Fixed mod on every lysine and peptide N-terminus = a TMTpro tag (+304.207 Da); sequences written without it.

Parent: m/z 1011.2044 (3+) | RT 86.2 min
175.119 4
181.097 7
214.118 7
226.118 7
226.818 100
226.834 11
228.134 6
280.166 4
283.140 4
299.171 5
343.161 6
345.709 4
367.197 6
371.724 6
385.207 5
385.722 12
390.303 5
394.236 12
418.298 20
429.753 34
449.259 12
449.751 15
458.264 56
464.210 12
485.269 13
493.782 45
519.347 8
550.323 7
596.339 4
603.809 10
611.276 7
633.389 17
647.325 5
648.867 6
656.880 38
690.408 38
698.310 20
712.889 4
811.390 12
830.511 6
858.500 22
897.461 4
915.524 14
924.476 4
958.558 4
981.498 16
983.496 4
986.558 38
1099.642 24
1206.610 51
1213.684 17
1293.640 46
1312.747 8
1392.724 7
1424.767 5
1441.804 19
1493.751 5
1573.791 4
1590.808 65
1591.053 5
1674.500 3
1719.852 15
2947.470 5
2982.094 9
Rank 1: ITNGPAGALNVEPTVSPQGLLSFSSDR
Conf.: 0.99
Molecular formula: C126[13C]7H216N34[15N]2O44 | Theoretical neutral mass: 3030.5947 Da | Precursor mass error: -1.1 ppm | Cleavages seen: 21 of 26 | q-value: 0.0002 | Order taken from the database: P5-A6, T14-V15, P17-Q18, S24-D26
Assigned peaks: y1 (175.119) | internal NV (214.118) | internal PQ (226.118) | internal LN (228.134) | internal PQG (283.140) | internal ALN (299.171) | internal NVE (343.161) | internal PTVS (385.207) | a1 (390.303) | b1 (418.298) | y4 (464.210) | b2 (519.347) | internal PQGLLS (596.339) | y11^2 (603.809) | y5 (611.276) | b3 (633.389) | y12^2 (647.325) | b4 (690.408) | y6 (698.310) | y7 (811.390) | b6 (858.500) | b7 (915.524) | y8 (924.476) | a8 (958.558) | y9 (981.498) | b8 (986.558) | b9 (1099.642) | y11 (1206.610) | b10 (1213.684) | y12 (1293.640) | b11 (1312.747) | b12-NH3 (1424.767) | b12 (1441.804) | y14 (1493.751) | y15-NH3 (1573.791) | y15 (1590.808) | y16 (1719.852)

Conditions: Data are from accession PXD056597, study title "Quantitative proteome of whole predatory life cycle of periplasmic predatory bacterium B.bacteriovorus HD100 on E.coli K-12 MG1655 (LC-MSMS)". Source organism: Bdellovibrio bacteriovorus HD100. Recorded for this sample: strain: HD100 and K-12 MG1655; material: cell pellet; genotype: wild type; medium: Ca/HEPES buffer. The protein sample was treated with trypsin for digestion. The peptides were measured on Orbitrap Fusion Lumos.